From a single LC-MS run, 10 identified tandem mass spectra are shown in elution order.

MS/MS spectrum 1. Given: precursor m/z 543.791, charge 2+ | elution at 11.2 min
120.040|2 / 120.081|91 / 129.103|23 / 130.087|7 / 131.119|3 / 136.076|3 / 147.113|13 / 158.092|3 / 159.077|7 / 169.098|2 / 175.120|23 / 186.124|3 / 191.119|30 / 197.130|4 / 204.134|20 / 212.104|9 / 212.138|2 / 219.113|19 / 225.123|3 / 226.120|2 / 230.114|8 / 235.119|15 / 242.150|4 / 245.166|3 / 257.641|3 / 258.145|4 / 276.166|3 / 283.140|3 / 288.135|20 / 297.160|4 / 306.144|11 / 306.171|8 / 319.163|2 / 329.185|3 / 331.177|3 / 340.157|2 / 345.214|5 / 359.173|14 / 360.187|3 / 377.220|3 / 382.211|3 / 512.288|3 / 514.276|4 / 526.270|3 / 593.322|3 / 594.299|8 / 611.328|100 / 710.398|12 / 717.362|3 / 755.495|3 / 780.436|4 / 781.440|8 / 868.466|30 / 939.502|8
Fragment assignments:
y1	175.120
y2	276.166
y3	377.220
y4	514.276
y5	611.328
y5^2	306.171
y6	710.398
y7	781.440
y8	868.466
y9	939.502
b2	219.113
b3	306.144
y1-NH3	158.092
y3-NH3	360.187
y5-H2O	593.322
y5-NH3	594.299
y5-H2O^2	297.160
y7-H2O^2	382.211
b3-H2O	288.135
b4-H2O	359.173
a2	191.119
AS internal	159.077
VP internal	197.130
ASA-H2O internal	212.104
ASA internal	230.114
PH internal	235.119
SAV internal	258.145
ASAV internal	329.185
imm. F	120.081
Candidates:
1) FASAVPHTTR: 99%
Calculated monoisotopic mass: 1085.5618 Da
Backbone bonds with an ion: 9 of 9
Taxon: Homo sapiens
Measured neutral mass: 1085.567 Da

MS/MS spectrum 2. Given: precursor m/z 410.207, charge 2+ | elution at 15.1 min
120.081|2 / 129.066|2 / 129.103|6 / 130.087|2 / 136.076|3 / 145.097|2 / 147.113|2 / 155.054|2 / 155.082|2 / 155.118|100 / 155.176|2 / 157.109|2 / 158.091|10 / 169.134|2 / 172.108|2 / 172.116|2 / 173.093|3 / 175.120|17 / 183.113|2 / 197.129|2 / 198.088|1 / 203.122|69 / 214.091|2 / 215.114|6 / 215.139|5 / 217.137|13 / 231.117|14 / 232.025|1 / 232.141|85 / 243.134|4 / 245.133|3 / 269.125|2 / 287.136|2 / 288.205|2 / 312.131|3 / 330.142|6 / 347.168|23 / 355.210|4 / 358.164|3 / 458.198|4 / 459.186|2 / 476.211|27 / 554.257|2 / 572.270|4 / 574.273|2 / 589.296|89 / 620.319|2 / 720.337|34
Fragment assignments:
y1	175.120
y2	232.141
y3	347.168
y4	476.211
y5	589.296
y6	720.337
b2	231.117
y1-H2O	157.109
y1-NH3	158.091
y2-NH3	215.114
y3-NH3	330.142
y4-H2O	458.198
y4-NH3	459.186
y5-NH3	572.270
a2	203.122
LE-CO internal	215.139
ML-CO internal	217.137
LE internal	243.134
ML internal	245.133
LED internal	358.164
Candidates:
1) VMLEDGR: 99%
Calculated monoisotopic mass: 818.3956 Da
Backbone bonds with an ion: 6 of 6
Taxon: Homo sapiens
Measured neutral mass: 818.399 Da

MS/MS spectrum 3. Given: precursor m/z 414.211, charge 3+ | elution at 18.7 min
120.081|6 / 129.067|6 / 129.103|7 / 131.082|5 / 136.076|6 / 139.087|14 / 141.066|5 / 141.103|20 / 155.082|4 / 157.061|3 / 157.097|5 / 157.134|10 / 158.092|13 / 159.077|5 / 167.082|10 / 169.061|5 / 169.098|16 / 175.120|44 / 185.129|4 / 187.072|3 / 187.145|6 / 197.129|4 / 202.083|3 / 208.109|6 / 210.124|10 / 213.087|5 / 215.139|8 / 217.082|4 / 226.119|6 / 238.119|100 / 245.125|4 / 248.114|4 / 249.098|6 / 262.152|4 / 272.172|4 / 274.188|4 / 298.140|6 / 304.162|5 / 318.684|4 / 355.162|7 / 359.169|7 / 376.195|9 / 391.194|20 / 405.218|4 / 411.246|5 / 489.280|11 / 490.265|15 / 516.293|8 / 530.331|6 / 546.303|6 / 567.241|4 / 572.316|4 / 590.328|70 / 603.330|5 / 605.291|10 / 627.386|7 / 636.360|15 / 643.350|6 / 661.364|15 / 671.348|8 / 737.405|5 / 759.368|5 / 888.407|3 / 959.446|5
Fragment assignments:
y1	175.120
y2	304.162
y3	391.194
y4	490.265
y5	605.291
y7	759.368
y8	888.407
y9	959.446
b2	185.129
y1-NH3	158.092
a2	157.134
PAE internal	298.140
PAEG internal	355.162
PAEGPD internal	567.241
Candidates:
1) IAPAEGPDVSER: 99%
Calculated monoisotopic mass: 1239.6095 Da
Backbone bonds with an ion: 9 of 11
Taxon: Homo sapiens
Measured neutral mass: 1239.611 Da

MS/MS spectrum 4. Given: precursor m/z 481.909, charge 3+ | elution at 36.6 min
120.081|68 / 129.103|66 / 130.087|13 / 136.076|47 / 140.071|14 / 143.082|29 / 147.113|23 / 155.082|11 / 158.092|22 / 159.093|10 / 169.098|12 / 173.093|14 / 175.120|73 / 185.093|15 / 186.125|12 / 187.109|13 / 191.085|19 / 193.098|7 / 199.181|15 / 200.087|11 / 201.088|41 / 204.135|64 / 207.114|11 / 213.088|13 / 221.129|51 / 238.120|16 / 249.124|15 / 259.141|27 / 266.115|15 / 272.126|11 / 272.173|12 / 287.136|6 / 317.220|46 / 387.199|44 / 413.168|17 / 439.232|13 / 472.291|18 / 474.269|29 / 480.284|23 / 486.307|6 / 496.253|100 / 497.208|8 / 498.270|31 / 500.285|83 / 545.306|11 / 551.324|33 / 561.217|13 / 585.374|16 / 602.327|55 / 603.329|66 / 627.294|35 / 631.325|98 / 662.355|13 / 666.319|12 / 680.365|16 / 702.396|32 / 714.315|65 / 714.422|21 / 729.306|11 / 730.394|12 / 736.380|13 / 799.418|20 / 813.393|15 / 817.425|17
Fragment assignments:
y1	175.120
y3	439.232
y4	496.253
y5	627.294
y7	813.393
b3	387.199
b4	500.285
b5	631.325
b6	730.394
b7	817.425
y1-NH3	158.092
y2-NH3	259.141
b7-H2O	799.418
a4	472.291
a5	603.329
a6	702.396
imm. Y	136.076
Candidates:
1) RTELMVSMGYTR: 99%
Calculated monoisotopic mass: 1442.7010 Da
Backbone bonds with an ion: 8 of 11
Taxon: Homo sapiens
Measured neutral mass: 1442.705 Da
Probable second peptide in the scan: M[Oxidation]GPAMGPALGAGIER, 3+, precursor 481.91. Ions: y4 474.269, y5 545.306, b6 561.217, y6 602.327, b8 729.306

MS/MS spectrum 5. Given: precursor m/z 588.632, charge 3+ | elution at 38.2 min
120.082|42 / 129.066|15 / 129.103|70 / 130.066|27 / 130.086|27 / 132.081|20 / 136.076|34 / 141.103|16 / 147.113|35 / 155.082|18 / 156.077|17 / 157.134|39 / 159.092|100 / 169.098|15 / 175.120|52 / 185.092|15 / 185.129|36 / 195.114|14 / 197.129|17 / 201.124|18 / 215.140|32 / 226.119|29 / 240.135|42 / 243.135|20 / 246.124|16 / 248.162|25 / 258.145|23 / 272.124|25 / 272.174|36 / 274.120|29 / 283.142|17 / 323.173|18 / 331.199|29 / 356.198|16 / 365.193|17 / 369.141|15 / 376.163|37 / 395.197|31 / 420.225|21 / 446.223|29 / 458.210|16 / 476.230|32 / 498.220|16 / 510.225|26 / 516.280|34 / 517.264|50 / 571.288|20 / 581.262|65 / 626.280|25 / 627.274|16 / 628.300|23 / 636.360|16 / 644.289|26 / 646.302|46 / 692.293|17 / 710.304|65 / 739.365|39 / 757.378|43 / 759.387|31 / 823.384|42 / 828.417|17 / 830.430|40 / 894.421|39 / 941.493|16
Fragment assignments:
y1	147.113
y2	248.162
y3	395.197
y4	510.225
y5	581.262
y6	710.304
y7	823.384
y8	894.421
b2	258.145
b5	644.289
b6	757.378
b8	941.493
y1-H2O	129.103
y1-NH3	130.086
y3-CH4SO	331.199
y4-CH4SO	446.223
y5-CH4SO	517.264
y6-CH4SO	646.302
y6-H2O	692.293
y7-CH4SO	759.387
y8-CH4SO	830.430
b2-H2O	240.135
b3-H2O^2	185.092
b4-H2O	498.220
b5-H2O	626.280
b6-H2O	739.365
Candidates:
1) EKEEQILALEADM[Oxidation]TK: 99%
Calculated monoisotopic mass: 1762.8659 Da
Backbone bonds with an ion: 11 of 14
Taxon: Homo sapiens
Measured neutral mass: 1762.874 Da

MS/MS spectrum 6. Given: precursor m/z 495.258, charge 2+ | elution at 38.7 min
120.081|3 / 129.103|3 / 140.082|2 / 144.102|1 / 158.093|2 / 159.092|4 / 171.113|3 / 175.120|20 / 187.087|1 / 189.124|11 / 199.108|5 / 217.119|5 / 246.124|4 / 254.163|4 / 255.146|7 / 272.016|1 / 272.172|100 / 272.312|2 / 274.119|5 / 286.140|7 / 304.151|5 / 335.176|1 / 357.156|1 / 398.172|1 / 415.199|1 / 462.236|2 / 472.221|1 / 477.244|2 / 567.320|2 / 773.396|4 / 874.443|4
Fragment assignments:
y1	175.120
y2	272.172
b3	304.151
y1-NH3	158.093
y2-H2O	254.163
y2-NH3	255.146
y5-NH3^2	335.176
b3-H2O	286.140
b4-H2O	472.221
WLD internal	415.199
imm. W	159.092
Candidates:
1) TTTWLDPR: 90%
Calculated monoisotopic mass: 988.4978 Da
Backbone bonds with an ion: 3 of 7
Taxon: Homo sapiens
Measured neutral mass: 988.501 Da

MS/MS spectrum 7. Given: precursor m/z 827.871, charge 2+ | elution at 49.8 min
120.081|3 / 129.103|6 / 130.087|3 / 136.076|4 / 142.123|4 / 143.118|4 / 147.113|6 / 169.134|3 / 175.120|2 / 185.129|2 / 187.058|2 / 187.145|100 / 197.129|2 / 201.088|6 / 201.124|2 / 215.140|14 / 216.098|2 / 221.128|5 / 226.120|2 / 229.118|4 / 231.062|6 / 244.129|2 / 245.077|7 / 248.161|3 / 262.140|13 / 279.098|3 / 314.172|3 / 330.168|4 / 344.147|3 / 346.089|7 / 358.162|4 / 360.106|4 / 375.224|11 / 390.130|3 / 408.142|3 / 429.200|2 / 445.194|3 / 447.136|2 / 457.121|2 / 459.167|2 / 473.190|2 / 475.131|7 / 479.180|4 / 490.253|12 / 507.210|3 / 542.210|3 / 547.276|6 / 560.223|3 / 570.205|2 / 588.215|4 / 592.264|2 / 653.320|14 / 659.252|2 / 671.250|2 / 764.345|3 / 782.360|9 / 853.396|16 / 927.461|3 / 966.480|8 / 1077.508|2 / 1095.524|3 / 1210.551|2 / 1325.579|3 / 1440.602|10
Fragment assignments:
y1	147.113
y2	262.140
y3	375.224
y4	490.253
y5	653.320
y6	782.360
y7	853.396
y8	966.480
y9	1095.524
y10	1210.551
y11	1325.579
y12	1440.602
b2	215.140
b3	330.168
b4	445.194
b5	560.223
y1-H2O	129.103
y1-NH3	130.087
y2-H2O	244.129
y6-H2O	764.345
y9-H2O	1077.508
b2-H2O	197.129
b5-H2O	542.210
b6-H2O	671.250
a2	187.145
LA internal	185.129
AE internal	201.088
LD-CO internal	201.124
LD internal	229.118
DD internal	231.062
DE internal	245.077
YD internal	279.098
ELA internal	314.172
LDD internal	344.147
DDD internal	346.089
DEL internal	358.162
DDE internal	360.106
EYD-H2O internal	390.130
EYD internal	408.142
DELA internal	429.200
DDEL internal	473.190
DDDE internal	475.131
AEYD internal	479.180
YDLD internal	507.210
imm. Y	136.076
Candidates:
1) TLDDDELAEYDLDK: 99%
Calculated monoisotopic mass: 1653.7257 Da
Backbone bonds with an ion: 12 of 13
Taxon: Homo sapiens
Measured neutral mass: 1653.727 Da

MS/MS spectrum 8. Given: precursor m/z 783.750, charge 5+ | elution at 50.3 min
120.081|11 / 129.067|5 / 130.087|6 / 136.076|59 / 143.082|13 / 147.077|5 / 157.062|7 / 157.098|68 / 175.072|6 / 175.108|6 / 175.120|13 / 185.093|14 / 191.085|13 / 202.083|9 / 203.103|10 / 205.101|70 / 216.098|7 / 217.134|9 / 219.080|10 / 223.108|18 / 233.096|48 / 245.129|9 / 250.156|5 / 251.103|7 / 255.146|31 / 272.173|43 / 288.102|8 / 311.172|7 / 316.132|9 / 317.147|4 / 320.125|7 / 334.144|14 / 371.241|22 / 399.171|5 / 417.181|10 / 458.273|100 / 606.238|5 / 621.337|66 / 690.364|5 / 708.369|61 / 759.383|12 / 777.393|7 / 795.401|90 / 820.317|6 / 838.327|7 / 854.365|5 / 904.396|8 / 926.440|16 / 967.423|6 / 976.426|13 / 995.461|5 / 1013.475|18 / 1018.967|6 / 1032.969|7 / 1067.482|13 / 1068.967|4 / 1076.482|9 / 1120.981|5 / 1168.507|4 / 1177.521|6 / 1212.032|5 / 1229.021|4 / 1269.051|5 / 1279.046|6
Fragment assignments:
y1	175.120
y2	272.173
y3	371.241
y4	458.273
y5	621.337
y5^2	311.172
y6	708.369
y7	795.401
y8	926.440
y9	1013.475
b2	233.096
b3	334.144
b8	838.327
y2-NH3	255.146
y6-H2O	690.364
y7-H2O	777.393
y9-H2O	995.461
b3-H2O	316.132
b4-H2O	417.181
b8-H2O	820.317
b11-H2O	1177.521
a2	205.101
SS-CO internal	147.077
SS-H2O internal	157.062
SS internal	175.072
TT-CO internal	175.108
TT-H2O internal	185.093
SM-CO internal	191.085
NS internal	202.083
TT internal	203.103
TN internal	216.098
PF-CO internal	217.134
SM internal	219.080
SY-CO internal	223.108
PF internal	245.129
SY internal	251.103
TTN internal	317.147
imm. F	120.081
imm. Y	136.076
Candidates:
1) TMTTNSSDPFLNSGTYHSRDESTDSGLSMSSYSVPR: 90%
Calculated monoisotopic mass: 3913.7007 Da
Backbone bonds with an ion: 12 of 35
Taxon: Homo sapiens
Measured neutral mass: 3913.714 Da

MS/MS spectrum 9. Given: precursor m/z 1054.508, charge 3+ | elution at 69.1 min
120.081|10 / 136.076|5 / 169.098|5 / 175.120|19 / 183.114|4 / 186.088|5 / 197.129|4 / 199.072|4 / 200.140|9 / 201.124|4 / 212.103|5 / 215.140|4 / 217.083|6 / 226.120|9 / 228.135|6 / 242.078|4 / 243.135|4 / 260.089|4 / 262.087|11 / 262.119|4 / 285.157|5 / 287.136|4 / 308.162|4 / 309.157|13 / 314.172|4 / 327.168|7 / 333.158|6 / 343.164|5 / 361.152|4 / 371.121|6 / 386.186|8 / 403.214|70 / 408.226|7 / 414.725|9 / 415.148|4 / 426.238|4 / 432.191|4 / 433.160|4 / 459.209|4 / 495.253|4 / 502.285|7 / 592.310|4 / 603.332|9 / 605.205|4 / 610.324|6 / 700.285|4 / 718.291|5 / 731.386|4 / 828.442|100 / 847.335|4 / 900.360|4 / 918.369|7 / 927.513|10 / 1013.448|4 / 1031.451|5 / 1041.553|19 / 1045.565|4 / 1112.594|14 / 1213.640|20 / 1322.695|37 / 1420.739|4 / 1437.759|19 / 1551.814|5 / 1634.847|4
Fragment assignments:
y1	175.120
y3	403.214
y4	502.285
y5	603.332
y6	731.386
y7	828.442
y7^2	414.725
y8	927.513
y9	1041.553
y10	1112.594
y11	1213.640
b3	260.089
b6	605.205
b7	718.291
b8	847.335
b9	918.369
b10	1031.451
y3-NH3	386.186
y4-NH3^2	243.135
b3-H2O	242.078
b4-H2O	371.121
b7-H2O	700.285
b9-H2O	900.360
b10-H2O	1013.448
TV-H2O internal	183.114
NA internal	186.088
VP internal	197.129
SE-H2O internal	199.072
TV internal	201.124
NP internal	212.103
SE internal	217.083
PQ internal	226.120
M[Oxidation]N internal	262.087
FN internal	262.119
NAV internal	285.157
TAN internal	287.136
PQT-H2O internal	309.157
LEA internal	314.172
PQT internal	327.168
FNA internal	333.158
VPQT internal	426.238
NAVM[Oxidation] internal	432.191
DSET internal	433.160
ETDL internal	459.209
imm. F	120.081
Candidates:
1) GDSETDLEALFNAVM[Oxidation]NPKTANVPQTVPMR: 90%
Calculated monoisotopic mass: 3160.5169 Da
Backbone bonds with an ion: 16 of 28
Taxon: Homo sapiens
Measured neutral mass: 3160.502 Da

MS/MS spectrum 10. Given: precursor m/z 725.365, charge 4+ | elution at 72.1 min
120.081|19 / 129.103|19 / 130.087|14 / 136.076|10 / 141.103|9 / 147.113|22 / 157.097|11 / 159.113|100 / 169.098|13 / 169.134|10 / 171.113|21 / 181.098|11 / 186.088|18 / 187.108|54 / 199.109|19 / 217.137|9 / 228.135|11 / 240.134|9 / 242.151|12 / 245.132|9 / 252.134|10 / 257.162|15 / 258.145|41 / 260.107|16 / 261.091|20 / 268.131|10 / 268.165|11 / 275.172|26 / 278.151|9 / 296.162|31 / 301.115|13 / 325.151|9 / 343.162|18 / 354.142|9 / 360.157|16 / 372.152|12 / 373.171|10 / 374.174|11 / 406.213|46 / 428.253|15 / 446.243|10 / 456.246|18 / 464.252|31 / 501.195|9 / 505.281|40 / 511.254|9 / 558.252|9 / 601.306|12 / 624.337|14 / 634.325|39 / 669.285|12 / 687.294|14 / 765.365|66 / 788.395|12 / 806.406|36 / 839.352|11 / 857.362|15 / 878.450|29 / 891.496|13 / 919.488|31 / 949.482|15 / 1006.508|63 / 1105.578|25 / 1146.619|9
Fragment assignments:
y1	147.113
y2	275.172
y3	406.213
y4	505.281
y5	634.325
y6	765.365
y7	878.450
y8	949.482
y9	1006.508
y10	1105.578
b2	187.108
b3	258.145
b4	373.171
b6	558.252
b7	687.294
y1-H2O	129.103
y1-NH3	130.087
y2-H2O	257.162
b2-H2O	169.098
b3-H2O	240.134
b7-H2O	669.285
b9-H2O	857.362
a2	159.113
VG internal	157.097
VA internal	171.113
TP-H2O internal	181.098
GQ internal	186.088
TP internal	199.109
LM-CO internal	217.137
VGA internal	228.135
GAL internal	242.151
LM internal	245.132
MQ internal	260.107
ME internal	261.091
TPP-H2O internal	278.151
TPP internal	296.162
DGQ internal	301.115
VADG internal	343.162
MEV internal	360.157
ADGQ internal	372.152
LME internal	374.174
PTSGI internal	456.246
PPTPA internal	464.252
PAPTSG internal	511.254
Candidates:
1) SVADGQESTPPTPAPTSGIVGALMEVMQK: 99%
Calculated monoisotopic mass: 2897.4151 Da
Backbone bonds with an ion: 15 of 28
Taxon: Homo sapiens
Measured neutral mass: 2897.431 Da

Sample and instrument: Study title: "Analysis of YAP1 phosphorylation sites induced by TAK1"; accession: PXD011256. Source organism: Homo sapiens. The sample: strain: HEK293T; material: cells; genotype: Flag-YAP with HA-TAK1 kinase-dead overexpression; extract: anti-Flag immunoprecipitate (YAP). The enzyme used for digestion was trypsin. MS2 spectra: HCD, acquired on LTQ Orbitrap Elite.